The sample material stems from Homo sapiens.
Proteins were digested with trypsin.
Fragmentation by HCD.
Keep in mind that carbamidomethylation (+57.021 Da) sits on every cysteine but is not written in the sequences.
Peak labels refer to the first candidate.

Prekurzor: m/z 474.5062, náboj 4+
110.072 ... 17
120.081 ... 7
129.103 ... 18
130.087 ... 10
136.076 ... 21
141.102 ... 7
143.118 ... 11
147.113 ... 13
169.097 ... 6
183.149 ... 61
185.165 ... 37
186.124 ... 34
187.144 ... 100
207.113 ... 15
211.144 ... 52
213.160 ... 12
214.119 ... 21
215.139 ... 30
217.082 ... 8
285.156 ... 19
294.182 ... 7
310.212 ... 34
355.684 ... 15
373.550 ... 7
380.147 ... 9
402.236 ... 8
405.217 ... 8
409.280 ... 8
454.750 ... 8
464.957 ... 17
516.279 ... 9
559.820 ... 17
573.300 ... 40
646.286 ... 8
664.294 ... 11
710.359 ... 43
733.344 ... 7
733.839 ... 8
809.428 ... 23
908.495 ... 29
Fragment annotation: 147.113 y1 +K, 402.236 y4 +GPT, 516.279 y5 +N, 573.300 y6 +G, 710.359 y7 +H, 355.684 y7^2+, 809.428 y8 +V, 405.217 y8^2+, 908.495 y9 +V, 454.750 y9^2+, 559.820 y11^2+ +PI, 373.550 y11^3+, 214.119 b2 +NV, 285.156 b3 +A, 664.294 b6 +YDT, 129.103 y1-H2O, 130.087 y1-NH3, 646.286 b6-H2O, 186.124 a2, 183.149 int LP-CO, 185.165 int IV-CO, 187.144 int TL-CO, 211.144 int LP, 213.160 int IV, 215.139 int TL, 217.082 int DT, 310.212 int PIV, 380.147 int YDT, 409.280 int PIVV, 110.072 imm H, 136.076 imm Y
What it could be: {"NVAYDTLPIVVHGNGPTK": 0.99}
Elemental formula: C85H135N23O26
Calculated monoisotopic mass: 1893.9949 Da
Precursor mass error: +0.4 ppm
Explained intensity: 90%
Bond coverage: 11 of 17
From protein: Multifunctional procollagen lysine hydroxylase and glycosyltransferase LH3 (PLOD3, O60568)
Residues: 242-259
Protein's organism: Homo sapiens
Precursor neutral mass: 1893.996 Da